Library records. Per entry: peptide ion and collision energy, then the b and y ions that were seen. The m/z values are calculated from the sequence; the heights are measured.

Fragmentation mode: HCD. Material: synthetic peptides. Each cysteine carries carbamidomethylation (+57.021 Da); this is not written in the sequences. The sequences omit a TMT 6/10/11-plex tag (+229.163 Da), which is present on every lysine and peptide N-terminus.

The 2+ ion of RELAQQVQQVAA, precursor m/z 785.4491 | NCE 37
[1310.7378, 130] [b9]
[1182.6792, 290] [b8]
[1054.6206, 210] [b7]
[955.5522, 250] [b6]
[827.4937, 130] [b5]
[740.9253, 80] [b11²⁺]
[705.4067, 160] [b10²⁺]
[699.4351, 60] [b4]
[655.8726, 1000] [b9²⁺]
[628.3979, 40] [b3]
[591.8433, 830] [b8²⁺]
[527.8140, 360] [b7²⁺]
[515.3139, 30] [b2]
[478.2798, 500] [b6²⁺]
[386.2713, 30] [b1]
[161.0921, 70] [y2]

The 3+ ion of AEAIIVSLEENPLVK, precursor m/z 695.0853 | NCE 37
[1398.7678, 20] [b11]
[1284.7249, 40] [b10]
[1155.6823, 80] [b9]
[1057.6091, 60] [y7]
[928.5665, 90] [y6]
[913.5556, 290] [b7]
[826.5236, 380] [b6]
[799.5239, 150] [y5]
[727.4551, 780] [b5]
[685.4810, 1000] [y4]
[614.3711, 870] [b4]
[588.4282, 210] [y3]
[501.2870, 230] [b3]
[475.3441, 570] [y2]
[430.2499, 60] [b2]
[400.2656, 20] [y5²⁺]
[376.2757, 780] [y1]
[343.2441, 240] [y4²⁺]
[301.2073, 30] [b1]

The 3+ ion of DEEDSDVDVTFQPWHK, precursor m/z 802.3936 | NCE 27
[1609.7067, 40] [b12]
[1481.6481, 30] [b11]
[1334.5797, 50] [b10]
[1233.5320, 120] [b9]
[1172.6414, 40] [y7]
[1134.4636, 250] [b8]
[1071.5938, 50] [y6]
[1019.4366, 110] [b7]
[1015.4525, 20] [b15²⁺]
[924.5253, 50] [y5]
[920.3682, 180] [b6]
[844.4357, 40] [y12²⁺]
[805.3413, 40] [b5]
[796.4667, 1000] [y4]
[718.3093, 120] [b4]
[699.4139, 120] [y3]
[636.3585, 160] [y8²⁺]
[603.2823, 50] [b3]
[586.8243, 130] [y7²⁺]
[536.3005, 120] [y6²⁺]
[513.3347, 310] [y2]
[474.2397, 20] [b2]
[462.7663, 60] [y5²⁺]
[398.7370, 730] [y4²⁺]
[376.2757, 330] [y1]
[350.2106, 40] [y3²⁺]
[345.1971, 20] [b1]
[257.1710, 130] [y2²⁺]

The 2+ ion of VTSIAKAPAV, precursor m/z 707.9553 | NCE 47
[1086.6720, 20] [y9]
[1058.6974, 10] [b6]
[985.6243, 30] [y8]
[898.5923, 20] [y7]
[785.5082, 90] [y6]
[714.4711, 80] [y5]
[701.4395, 520] [b5]
[630.4024, 600] [b4]
[565.3709, 120] [b7²⁺]
[529.8524, 430] [b6²⁺]
[517.3184, 1000] [b3]
[430.2863, 500] [b2]
[357.2133, 40] [y4]
[329.2386, 830] [b1]
[286.1761, 210] [y3]
[189.1234, 50] [y2]

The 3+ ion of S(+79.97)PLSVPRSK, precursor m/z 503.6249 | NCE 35
[902.5621, 10] [y6]
[716.4617, 10] [y4]
[607.3054, 50] [b3]
[556.8531, 1000] [y8²⁺]
[523.7835, 30] [b7²⁺]
[508.3267, 20] [y7²⁺]
[463.3078, 110] [y2]
[451.7847, 150] [y6²⁺]
[408.2687, 130] [y5²⁺]
[397.1686, 350] [b1]
[376.2757, 60] [y1]
[358.7345, 150] [y4²⁺]